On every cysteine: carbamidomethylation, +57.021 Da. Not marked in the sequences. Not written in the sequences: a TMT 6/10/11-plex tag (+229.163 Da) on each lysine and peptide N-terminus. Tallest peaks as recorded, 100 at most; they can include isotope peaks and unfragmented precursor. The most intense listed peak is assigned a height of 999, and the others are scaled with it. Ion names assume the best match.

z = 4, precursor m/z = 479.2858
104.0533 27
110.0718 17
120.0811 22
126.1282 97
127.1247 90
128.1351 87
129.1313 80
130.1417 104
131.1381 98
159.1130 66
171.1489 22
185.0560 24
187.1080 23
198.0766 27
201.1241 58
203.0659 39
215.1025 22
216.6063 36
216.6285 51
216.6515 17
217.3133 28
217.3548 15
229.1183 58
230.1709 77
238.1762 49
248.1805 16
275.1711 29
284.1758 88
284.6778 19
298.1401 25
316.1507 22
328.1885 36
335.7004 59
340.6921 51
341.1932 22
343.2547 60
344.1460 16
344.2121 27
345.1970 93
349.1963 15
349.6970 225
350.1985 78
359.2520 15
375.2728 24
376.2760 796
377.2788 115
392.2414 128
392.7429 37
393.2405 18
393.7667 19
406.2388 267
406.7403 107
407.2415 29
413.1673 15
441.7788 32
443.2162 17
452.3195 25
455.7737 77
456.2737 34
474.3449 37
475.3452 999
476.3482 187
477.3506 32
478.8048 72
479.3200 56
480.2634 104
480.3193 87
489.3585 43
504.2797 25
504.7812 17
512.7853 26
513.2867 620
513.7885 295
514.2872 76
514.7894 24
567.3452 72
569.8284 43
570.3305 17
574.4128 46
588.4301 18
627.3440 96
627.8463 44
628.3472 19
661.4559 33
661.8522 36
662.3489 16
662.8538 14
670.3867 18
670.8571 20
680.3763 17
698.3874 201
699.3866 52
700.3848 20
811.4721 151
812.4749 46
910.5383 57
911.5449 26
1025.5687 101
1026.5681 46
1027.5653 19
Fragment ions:
* 376.2760 = y1
* 475.3452 = y2
* 238.1762 = y2^2
* 574.4128 = y3
* 343.2547 = b1
* 567.3452 = b3
* 284.1758 = b3^2
* 698.3874 = b4
* 349.6970 = b4^2
* 811.4721 = b5
* 406.2388 = b5^2
* 910.5383 = b6
* 455.7737 = b6^2
* 1025.5687 = b7
* 513.2867 = b7^2
* 569.8284 = b8^2
* 627.3440 = b9^2
* 670.8571 = b10^2
* 359.2520 = y1-NH3
* 275.1711 = b3-H2O^2
* 680.3763 = b4-H2O
* 340.6921 = b4-H2O^2
* 504.2797 = b7-H2O^2
* 661.8522 = b10-H2O^2
* 452.3195 = a2
* 670.3867 = a4
* 159.1130 = internal SV-CO
* 185.0560 = internal DS-H2O
* 187.1080 = internal SV
* 201.1241 = internal DL-CO
* 203.0659 = internal DS
* 215.1025 = internal VD
* 229.1183 = internal DL
* 298.1401 = internal LDS-H2O
* 316.1507 = internal LDS
* 328.1885 = internal IVD
* 344.1460 = internal DLD
* 443.2162 = internal VDLD
* 104.0533 = immonium M
* 110.0718 = immonium H
* 230.1709 = tag ion
* 126.1282 = reporter
* 127.1247 = reporter
* 128.1351 = reporter
* 129.1313 = reporter
* 130.1417 = reporter
* 131.1381 = reporter
* 284.6778 = b3^2 isotope
* 341.1932 = b4-H2O^2 isotope
* 350.1985 = b4^2 isotope
* 377.2788 = y1 isotope
* 406.7403 = b5^2 isotope
* 407.2415 = b5^2 2nd isotope
* 456.2737 = b6^2 isotope
* 476.3482 = y2 isotope
* 477.3506 = y2 2nd isotope
* 504.7812 = b7-H2O^2 isotope
* 513.7885 = b7^2 isotope
* 514.2872 = b7^2 2nd isotope
* 514.7894 = b7^2 3rd isotope
* 570.3305 = b8^2 isotope
* 627.8463 = b9^2 isotope
* 628.3472 = b9^2 2nd isotope
* 662.3489 = b10-H2O^2 isotope
* 662.8538 = b10-H2O^2 2nd isotope
* 699.3866 = b4 isotope
* 700.3848 = b4 2nd isotope
* 812.4749 = b5 isotope
* 911.5449 = b6 isotope
* 1026.5681 = b7 isotope
* 1027.5653 = b7 2nd isotope
Best match: LHSMIVDLDSVVK, 99%
Mods: only the fixed ones
Formula: C80[13C]8H150N18[15N]2O24S
Monoisotopic mass: 1913.1062 Da
Precursor error: +4.1 ppm
Bonds covered: 11 of 12
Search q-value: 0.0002
From protein: MICOS complex subunit Mic60 (Immt, Q3KR86)
Organism: Rattus norvegicus
Order not fixed by the main ion series: H2-S3

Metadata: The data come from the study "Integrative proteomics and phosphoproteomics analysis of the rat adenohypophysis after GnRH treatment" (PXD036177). The sample was taken from Rattus norvegicus. The sample: material: adenohypophysis; multiplexed conditions: negative control and GnRH (gonadorelin) treated. Peptides were produced with trypsin as the protease. The mass spectrometer used was Q Exactive HF, with HCD as the fragmentation method.